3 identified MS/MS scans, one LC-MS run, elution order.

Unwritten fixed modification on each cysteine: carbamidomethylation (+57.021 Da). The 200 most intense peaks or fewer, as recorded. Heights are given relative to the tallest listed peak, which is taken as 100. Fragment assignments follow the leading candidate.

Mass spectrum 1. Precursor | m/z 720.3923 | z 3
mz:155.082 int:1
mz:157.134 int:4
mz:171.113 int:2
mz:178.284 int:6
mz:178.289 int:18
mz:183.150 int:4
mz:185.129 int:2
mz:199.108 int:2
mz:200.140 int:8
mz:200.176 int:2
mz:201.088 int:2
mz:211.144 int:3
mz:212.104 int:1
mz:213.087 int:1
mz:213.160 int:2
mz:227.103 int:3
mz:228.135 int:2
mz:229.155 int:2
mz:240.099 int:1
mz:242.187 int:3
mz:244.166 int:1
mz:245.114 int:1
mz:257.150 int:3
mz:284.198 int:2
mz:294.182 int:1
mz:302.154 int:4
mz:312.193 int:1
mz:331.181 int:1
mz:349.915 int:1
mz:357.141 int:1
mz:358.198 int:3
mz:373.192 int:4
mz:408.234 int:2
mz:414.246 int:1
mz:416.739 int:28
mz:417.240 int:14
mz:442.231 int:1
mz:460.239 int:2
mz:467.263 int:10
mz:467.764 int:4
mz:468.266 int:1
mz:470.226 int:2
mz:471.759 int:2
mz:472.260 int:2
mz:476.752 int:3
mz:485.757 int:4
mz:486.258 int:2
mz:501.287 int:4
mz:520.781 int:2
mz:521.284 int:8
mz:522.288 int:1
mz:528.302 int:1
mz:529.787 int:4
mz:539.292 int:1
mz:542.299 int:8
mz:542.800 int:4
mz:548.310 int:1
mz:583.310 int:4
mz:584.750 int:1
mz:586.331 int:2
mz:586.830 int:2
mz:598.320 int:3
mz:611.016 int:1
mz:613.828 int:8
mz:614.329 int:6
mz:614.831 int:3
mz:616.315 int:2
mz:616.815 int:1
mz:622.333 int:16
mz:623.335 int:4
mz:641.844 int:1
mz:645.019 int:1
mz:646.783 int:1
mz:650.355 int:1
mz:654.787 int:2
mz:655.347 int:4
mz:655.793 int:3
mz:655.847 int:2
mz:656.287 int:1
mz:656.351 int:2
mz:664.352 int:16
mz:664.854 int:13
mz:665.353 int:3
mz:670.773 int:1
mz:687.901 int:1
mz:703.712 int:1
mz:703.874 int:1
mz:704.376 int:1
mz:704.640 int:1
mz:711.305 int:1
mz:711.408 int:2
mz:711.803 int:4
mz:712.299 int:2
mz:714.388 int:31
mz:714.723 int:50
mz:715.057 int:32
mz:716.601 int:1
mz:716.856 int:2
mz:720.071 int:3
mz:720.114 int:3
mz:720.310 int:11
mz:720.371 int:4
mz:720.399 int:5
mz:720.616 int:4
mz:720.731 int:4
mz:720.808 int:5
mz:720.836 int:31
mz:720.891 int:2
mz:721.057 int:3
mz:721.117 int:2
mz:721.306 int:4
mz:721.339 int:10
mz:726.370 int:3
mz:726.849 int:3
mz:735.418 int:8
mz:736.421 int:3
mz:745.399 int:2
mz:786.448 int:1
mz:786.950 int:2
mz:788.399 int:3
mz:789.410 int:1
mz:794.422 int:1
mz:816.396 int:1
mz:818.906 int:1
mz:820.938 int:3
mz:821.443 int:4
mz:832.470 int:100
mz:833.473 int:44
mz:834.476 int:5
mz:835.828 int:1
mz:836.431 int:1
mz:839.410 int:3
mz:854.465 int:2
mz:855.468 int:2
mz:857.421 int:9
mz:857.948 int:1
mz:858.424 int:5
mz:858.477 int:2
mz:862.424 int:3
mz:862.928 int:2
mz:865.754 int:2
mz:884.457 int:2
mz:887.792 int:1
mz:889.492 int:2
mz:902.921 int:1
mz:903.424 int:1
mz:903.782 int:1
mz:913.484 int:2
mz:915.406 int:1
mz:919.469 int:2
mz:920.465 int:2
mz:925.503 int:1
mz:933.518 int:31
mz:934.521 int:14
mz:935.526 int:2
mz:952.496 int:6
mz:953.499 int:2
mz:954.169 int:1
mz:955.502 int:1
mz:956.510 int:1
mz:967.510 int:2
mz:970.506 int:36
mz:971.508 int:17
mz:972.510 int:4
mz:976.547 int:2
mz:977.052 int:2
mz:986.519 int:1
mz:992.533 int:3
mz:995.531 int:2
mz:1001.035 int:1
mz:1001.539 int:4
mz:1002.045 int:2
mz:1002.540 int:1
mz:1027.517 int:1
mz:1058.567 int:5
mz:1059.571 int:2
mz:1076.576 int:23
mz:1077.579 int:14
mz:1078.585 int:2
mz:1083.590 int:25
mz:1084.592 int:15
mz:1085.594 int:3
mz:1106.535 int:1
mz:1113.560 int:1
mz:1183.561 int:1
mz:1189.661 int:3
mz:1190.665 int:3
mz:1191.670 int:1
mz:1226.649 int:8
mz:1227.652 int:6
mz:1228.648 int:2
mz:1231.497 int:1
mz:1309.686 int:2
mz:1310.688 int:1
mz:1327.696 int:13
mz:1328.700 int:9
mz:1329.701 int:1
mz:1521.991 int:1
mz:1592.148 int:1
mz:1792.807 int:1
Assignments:
171.11 b2
183.15 PI-CO internal
199.11 TP internal
200.14 AK internal
211.14 PI internal
213.09 PD internal
227.10 E(me)T-H2O internal
229.16 IE(me)-CO internal
245.11 E(me)T internal
257.15 IE(me) internal
294.18 TPI-H2O internal
302.15 b3
312.19 TPI internal
331.18 MAK internal
357.14 PDGS internal
358.20 IE(me)T internal
373.19 b4
416.74 y7++
417.24 y7++ isotope
467.26 y8++
467.76 y8++ isotope
468.27 y8++ 2nd isotope
470.23 PDGSI internal
476.75 b10-H2O++
485.76 b10++
486.26 b10++ isotope
501.29 b5
521.28 y4
522.29 y4 isotope
529.79 y9-H2O++
542.30 b11++
542.80 b11++ isotope
583.31 PDGSII internal
586.33 y10-H2O++
586.83 y10-H2O++ isotope
613.83 b12++
614.33 b12++ isotope
614.83 b12++ 2nd isotope
622.33 y5
623.34 y5 isotope
655.35 b13-H2O++
655.85 b13-H2O++ isotope
656.35 b13-H2O++ 2nd isotope
664.35 b13++
664.85 b13++ isotope
665.35 b13++ 2nd isotope
703.87 b14-H2O++
704.38 b14-H2O++ isotope
714.39 parent-H2O+++
714.72 parent-NH3+++
715.06 parent-NH3+++ isotope
735.42 y6
736.42 y6 isotope
820.94 y15-H2O++
821.44 y15-H2O++ isotope
832.47 y7
833.47 y7 isotope
834.48 y7 2nd isotope
839.41 b9-H2O
855.47 b17++
857.42 b9
858.42 b9 isotope
933.52 y8
934.52 y8 isotope
935.53 y8 2nd isotope
952.50 b10-H2O
953.50 b10-H2O isotope
970.51 b10
971.51 b10 isotope
972.51 b10 2nd isotope
986.52 y18-NH3++
1058.57 y9-H2O
1059.57 y9-H2O isotope
1076.58 y9
1077.58 y9 isotope
1078.59 y9 2nd isotope
1083.59 b11
1084.59 b11 isotope
1085.59 b11 2nd isotope
1189.66 y10
1190.67 y10 isotope
1191.67 y10 2nd isotope
1226.65 b12
1227.65 b12 isotope
1228.65 b12 2nd isotope
1309.69 b13-H2O
1310.69 b13-H2O isotope
1327.70 b13
1328.70 b13 isotope
1329.70 b13 2nd isotope
Best match: GLMAKPDGSIIE(me)TPITANFR(me)
Est. probability: 90%
Runners-up: none
Precursor mass error: +4.4 ppm; Backbone bonds with an ion: 13 of 19; Species: Escherichia coli

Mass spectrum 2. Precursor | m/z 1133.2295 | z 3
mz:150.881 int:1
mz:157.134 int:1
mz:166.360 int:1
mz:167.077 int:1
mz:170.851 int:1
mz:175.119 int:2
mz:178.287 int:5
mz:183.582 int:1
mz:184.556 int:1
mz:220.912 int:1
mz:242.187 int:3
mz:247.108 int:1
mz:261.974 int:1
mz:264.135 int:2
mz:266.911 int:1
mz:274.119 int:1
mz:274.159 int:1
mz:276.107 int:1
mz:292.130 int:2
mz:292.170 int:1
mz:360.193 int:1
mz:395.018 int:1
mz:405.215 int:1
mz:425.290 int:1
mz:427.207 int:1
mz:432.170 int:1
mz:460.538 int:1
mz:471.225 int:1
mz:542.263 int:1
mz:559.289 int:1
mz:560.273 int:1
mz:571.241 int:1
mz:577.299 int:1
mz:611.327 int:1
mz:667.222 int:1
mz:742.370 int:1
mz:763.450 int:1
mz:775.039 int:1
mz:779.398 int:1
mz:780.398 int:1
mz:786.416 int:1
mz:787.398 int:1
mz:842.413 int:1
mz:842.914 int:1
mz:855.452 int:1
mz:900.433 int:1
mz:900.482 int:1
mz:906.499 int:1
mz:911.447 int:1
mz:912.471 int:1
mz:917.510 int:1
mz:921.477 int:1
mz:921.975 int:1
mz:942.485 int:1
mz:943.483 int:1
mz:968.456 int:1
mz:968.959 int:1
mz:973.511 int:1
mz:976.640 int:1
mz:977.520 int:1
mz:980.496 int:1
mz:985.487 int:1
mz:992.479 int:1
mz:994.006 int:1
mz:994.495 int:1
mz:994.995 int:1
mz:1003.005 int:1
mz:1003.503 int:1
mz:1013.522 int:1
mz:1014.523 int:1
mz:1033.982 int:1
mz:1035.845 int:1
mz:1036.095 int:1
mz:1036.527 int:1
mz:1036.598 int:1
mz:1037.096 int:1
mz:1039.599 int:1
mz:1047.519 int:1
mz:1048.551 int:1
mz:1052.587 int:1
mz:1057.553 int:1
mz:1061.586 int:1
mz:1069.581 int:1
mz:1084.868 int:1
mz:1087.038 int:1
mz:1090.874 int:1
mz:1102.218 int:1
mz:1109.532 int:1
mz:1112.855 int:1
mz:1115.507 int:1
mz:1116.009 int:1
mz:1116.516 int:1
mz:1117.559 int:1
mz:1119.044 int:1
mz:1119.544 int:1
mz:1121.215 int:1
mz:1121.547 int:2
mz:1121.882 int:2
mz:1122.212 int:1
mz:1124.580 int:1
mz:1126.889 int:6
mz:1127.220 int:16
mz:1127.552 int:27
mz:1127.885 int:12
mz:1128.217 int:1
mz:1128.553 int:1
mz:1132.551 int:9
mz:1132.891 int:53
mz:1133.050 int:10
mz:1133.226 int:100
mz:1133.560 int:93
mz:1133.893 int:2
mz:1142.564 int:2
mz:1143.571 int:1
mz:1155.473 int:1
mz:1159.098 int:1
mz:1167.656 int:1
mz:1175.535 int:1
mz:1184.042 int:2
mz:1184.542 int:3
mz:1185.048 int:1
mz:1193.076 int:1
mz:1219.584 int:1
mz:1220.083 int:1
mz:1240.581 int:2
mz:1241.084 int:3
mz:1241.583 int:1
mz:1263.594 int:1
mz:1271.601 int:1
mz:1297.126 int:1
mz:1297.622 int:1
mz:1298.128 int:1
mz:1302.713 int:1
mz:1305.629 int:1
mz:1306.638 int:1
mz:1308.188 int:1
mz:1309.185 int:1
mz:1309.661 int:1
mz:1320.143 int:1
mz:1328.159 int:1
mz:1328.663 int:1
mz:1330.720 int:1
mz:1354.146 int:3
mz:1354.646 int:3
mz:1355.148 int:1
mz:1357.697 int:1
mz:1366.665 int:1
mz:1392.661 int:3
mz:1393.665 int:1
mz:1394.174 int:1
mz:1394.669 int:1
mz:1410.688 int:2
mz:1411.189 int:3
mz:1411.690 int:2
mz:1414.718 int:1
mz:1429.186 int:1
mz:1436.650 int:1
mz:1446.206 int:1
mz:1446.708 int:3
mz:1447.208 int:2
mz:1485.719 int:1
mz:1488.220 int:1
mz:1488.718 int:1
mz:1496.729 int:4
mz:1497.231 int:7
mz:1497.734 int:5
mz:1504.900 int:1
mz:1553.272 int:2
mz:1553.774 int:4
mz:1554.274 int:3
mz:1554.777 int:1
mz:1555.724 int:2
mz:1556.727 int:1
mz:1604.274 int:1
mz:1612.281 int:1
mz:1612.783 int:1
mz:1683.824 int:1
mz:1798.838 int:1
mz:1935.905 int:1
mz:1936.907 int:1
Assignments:
175.12 y1
264.14 a2
274.12 b2-H2O
292.13 b2
405.22 b3
427.21 y3
432.17 HYM internal
542.26 KYSY internal
559.29 b5-H2O
560.27 b5-NH3
577.30 b5
611.33 y5
742.37 y6
786.42 b7-H2O
787.40 b7-NH3
842.41 y14++
842.91 y14++ isotope
855.45 y7
900.48 b8-NH3
912.47 b15-H2O++
917.51 b8
921.48 b15++
921.98 b15++ isotope
942.49 y8
943.48 y8 isotope
968.46 y16++
968.96 y16++ isotope
994.01 b16-H2O++
994.50 b16-NH3++
995.00 b16-NH3++ isotope
1003.01 b16++
1003.50 b16++ isotope
1013.52 y9
1014.52 y9 isotope
1033.98 y17++
1035.85 y26+++
1115.51 y18++
1116.01 y18++ isotope
1116.52 y18++ 2nd isotope
1119.04 b18-H2O++
1119.54 b18-H2O++ isotope
1126.89 parent-H2O+++
1127.22 parent-NH3+++
1127.55 parent-NH3+++ isotope
1127.89 parent-NH3+++ 2nd isotope
1128.22 parent-NH3+++ 3rd isotope
1132.89 parent+++
1133.23 parent+++ isotope
1133.56 parent+++ 2nd isotope
1133.89 parent+++ 3rd isotope
1142.56 y10
1143.57 y10 isotope
1167.66 b10
1175.54 y19-NH3++
1184.04 y19++
1184.54 y19++ isotope
1185.05 y19++ 2nd isotope
1219.58 b20-NH3++
1220.08 b20-NH3++ isotope
1240.58 y20++
1241.08 y20++ isotope
1241.58 y20++ 2nd isotope
1271.60 b21++
1297.13 y21++
1297.62 y21++ isotope
1298.13 y21++ 2nd isotope
1305.63 y11
1306.64 y11 isotope
1328.16 b22++
1328.66 b22++ isotope
1330.72 b11
1354.15 y22++
1354.65 y22++ isotope
1355.15 y22++ 2nd isotope
1392.66 y12
1393.67 y12 isotope
1394.67 y12 2nd isotope
1410.69 y23++
1411.19 y23++ isotope
1411.69 y23++ 2nd isotope
1429.19 b24++
1446.21 y24++
1446.71 y24++ isotope
1447.21 y24++ 2nd isotope
1488.22 y25-NH3++
1488.72 y25-NH3++ isotope
1496.73 y25++
1497.23 y25++ isotope
1497.73 y25++ 2nd isotope
1553.27 y26++
1553.77 y26++ isotope
1554.27 y26++ 2nd isotope
1554.78 y26++ 3rd isotope
1555.72 y13
1556.73 y13 isotope
1683.82 y14
1798.84 y15
1935.91 y16
1936.91 y16 isotope
Best match: QYITALNIIHYMHDKYSYEASLMALHDR selected as M+1
Est. probability: 99%
Runners-up: none
Backbone bonds with an ion: 25 of 27; Species: Escherichia coli

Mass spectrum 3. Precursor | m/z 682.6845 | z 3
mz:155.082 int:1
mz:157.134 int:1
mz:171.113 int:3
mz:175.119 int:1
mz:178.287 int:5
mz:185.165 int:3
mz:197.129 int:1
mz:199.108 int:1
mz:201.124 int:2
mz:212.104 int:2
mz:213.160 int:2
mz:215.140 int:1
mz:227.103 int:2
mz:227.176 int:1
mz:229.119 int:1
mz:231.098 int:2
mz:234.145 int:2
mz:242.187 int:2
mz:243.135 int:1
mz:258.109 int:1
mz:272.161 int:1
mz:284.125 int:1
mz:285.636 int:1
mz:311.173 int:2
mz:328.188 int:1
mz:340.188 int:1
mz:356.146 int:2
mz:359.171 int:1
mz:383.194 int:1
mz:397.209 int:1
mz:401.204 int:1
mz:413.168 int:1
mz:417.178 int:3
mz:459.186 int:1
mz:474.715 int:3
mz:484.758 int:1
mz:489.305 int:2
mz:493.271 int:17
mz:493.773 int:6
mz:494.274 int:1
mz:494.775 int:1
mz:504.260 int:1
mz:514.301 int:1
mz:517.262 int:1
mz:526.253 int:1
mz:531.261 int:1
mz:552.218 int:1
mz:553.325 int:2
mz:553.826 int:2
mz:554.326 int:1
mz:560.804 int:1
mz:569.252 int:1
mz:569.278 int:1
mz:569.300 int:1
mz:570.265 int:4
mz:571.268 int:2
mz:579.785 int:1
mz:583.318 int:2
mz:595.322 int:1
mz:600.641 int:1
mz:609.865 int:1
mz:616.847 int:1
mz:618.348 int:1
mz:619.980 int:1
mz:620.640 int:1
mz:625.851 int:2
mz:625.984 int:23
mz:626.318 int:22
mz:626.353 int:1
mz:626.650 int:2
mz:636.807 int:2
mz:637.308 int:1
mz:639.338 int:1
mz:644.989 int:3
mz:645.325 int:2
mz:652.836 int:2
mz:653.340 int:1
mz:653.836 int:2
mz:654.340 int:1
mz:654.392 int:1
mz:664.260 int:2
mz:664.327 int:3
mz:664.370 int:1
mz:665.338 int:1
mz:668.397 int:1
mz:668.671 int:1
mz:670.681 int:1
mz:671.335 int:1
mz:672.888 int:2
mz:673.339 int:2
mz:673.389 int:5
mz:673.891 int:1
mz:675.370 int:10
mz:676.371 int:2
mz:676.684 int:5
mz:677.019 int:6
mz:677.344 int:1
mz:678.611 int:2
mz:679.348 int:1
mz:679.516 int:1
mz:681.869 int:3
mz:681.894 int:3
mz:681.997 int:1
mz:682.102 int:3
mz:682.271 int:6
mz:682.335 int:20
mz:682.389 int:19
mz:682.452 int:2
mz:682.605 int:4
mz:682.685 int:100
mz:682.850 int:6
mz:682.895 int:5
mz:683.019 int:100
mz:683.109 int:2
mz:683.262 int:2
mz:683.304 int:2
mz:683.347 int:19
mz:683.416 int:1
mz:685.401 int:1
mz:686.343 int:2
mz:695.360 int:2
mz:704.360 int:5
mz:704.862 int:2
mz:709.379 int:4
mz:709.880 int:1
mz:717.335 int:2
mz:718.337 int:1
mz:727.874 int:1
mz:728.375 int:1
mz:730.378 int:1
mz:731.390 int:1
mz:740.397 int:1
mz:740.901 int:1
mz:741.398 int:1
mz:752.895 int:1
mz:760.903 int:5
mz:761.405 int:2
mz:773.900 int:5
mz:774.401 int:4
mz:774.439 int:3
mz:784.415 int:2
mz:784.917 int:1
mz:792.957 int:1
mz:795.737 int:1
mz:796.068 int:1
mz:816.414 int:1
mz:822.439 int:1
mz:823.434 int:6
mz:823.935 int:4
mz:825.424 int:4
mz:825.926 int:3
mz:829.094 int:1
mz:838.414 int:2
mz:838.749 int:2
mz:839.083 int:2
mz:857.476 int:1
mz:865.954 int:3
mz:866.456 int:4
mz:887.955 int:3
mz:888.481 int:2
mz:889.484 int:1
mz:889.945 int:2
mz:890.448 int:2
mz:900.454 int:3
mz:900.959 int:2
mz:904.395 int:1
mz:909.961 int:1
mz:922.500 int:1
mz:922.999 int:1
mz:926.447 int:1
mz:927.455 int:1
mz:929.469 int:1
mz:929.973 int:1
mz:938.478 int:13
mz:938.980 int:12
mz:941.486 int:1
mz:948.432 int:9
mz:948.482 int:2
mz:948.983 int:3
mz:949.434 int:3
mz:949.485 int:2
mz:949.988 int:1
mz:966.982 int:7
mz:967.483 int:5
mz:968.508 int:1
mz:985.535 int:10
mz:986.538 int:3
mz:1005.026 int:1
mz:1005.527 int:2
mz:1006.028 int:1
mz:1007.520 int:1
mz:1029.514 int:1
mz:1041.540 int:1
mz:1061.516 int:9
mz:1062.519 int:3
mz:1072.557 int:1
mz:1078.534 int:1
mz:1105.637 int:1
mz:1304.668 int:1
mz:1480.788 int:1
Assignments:
155.08 GP internal
171.11 b2
197.13 IT-H2O internal
199.11 PE-CO internal
201.12 y4-NH3++
212.10 PN internal
215.14 IT internal
227.10 PE internal
234.15 y2
243.14 EI internal
258.11 GEA internal
272.16 ALS internal
284.13 GPE internal
311.17 PNV internal
356.15 PEE internal
397.21 b4
413.17 GPEE internal
484.76 y10-NH3++
489.31 y5
493.27 y10++
493.77 y10++ isotope
494.27 y10++ 2nd isotope
494.78 y10++ 3rd isotope
526.25 b5
618.35 y6
625.98 y18+++
626.32 y18+++ isotope
626.65 y18+++ 2nd isotope
639.34 b6
644.99 y19+++
645.33 y19+++ isotope
675.37 y7
676.37 y7 isotope
676.68 parent-H2O+++
677.02 parent-H2O+++ isotope
682.69 parent+++
683.02 parent+++ isotope
695.36 y14-H2O++
704.36 y14++
704.86 y14++ isotope
760.90 y15++
761.41 y15++ isotope
774.44 y8
816.41 y16-H2O++
825.42 y16++
825.93 y16++ isotope
888.48 y9
889.48 y9 isotope
889.95 y17++
890.45 y17++ isotope
929.47 y18-H2O++
929.97 y18-H2O++ isotope
938.48 y18++
938.98 y18++ isotope
948.43 b9
949.43 b9 isotope
966.98 y19++
967.48 y19++ isotope
968.51 y10-NH3
985.54 y10
986.54 y10 isotope
1061.52 b10
1062.52 b10 isotope
Best match: LGPEEITADIPNVGEAALSK + a sodium ion in place of a proton (+21.982 Da) (site open)
Est. probability: 90%
Runners-up: none
Species: Escherichia coli

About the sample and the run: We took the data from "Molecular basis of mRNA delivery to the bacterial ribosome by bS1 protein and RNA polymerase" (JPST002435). The analysed material came from Escherichia coli. Sample conditions: fraction: peptide SEC fraction 7. The peptides come from proteins digested with trypsin. Acquired on Orbitrap Fusion Lumos with HCD.